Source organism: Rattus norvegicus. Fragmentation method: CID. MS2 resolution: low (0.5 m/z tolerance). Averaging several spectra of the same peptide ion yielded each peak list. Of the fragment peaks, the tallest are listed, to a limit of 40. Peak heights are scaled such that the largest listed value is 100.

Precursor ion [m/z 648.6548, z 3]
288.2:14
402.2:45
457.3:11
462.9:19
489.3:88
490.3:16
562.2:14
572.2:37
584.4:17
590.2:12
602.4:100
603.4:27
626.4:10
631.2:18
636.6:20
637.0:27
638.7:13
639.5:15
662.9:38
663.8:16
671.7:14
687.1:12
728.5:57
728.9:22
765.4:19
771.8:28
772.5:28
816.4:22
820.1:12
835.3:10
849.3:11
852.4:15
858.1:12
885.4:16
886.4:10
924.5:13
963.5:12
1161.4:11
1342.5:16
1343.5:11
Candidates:
1) TQNLDPFFESYISNLR (almost certain, 99%)
Monoisotopic mass: 1942.9425 Da; Share of listed intensity explained: 73%; Bonds covered: 12 of 15; Protein: Keratin, type II cytoskeletal 1 (Krt1, Q6IMF3); Position in protein: 223-238; Organism: Rattus norvegicus
Peak annotations:
288.2 → y2
402.2 → y3
489.3 → y4
602.4 → y5
765.4 → y6
852.4 → y7
638.7 → y10(2+)
687.1 → y11(2+)
858.1 → y14(2+)
457.3 → b4
572.2 → b5
816.4 → b7
590.2 → b10(2+)
1342.5 → b11
671.7 → b11(2+)
728.5 → b12(2+)
771.8 → b13(2+)
885.4 → b15(2+)
584.4 → y5-H2O
662.9 → b11-H2O(2+)
820.1 → b14-H2O(2+)
963.5 → b8 or y8-H2O
490.3 → y4+i
603.4 → y5+i
1343.5 → b11+i